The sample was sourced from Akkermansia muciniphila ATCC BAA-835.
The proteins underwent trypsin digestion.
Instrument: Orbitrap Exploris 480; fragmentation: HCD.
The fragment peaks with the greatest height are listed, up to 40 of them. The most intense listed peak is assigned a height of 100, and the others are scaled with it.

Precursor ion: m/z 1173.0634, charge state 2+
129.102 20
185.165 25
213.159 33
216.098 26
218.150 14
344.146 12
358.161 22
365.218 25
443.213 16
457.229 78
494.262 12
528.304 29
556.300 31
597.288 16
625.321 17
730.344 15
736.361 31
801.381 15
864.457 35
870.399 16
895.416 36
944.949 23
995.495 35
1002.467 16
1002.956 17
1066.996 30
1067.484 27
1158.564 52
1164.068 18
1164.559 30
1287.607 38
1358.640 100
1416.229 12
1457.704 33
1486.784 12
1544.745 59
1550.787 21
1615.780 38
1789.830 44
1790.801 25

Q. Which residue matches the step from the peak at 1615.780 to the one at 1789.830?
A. That is a gap of 174.050, so it matches cysteine (C) with propionamide (residue mass 174.046).

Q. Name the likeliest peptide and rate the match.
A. VLEDVC[Propionamide]ASVAEYMKNQEFAK 0.90

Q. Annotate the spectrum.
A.
218.15 y2
365.22 y3
494.26 y4
736.36 y6
864.46 y7
995.50 y8
1158.56 y9
1287.61 y10
1358.64 y11
1457.70 y12
1544.75 y13
1615.78 y14
1789.83 y15
895.42 y15²⁺
944.95 y16²⁺
1002.47 y17²⁺
213.16 b2
457.23 b4
556.30 b5
730.34 b6
801.38 b7
129.10 y1-H2O
870.40 b8-H2O
185.17 a2
528.30 a5
344.15 internal-EDV
358.16 internal-LED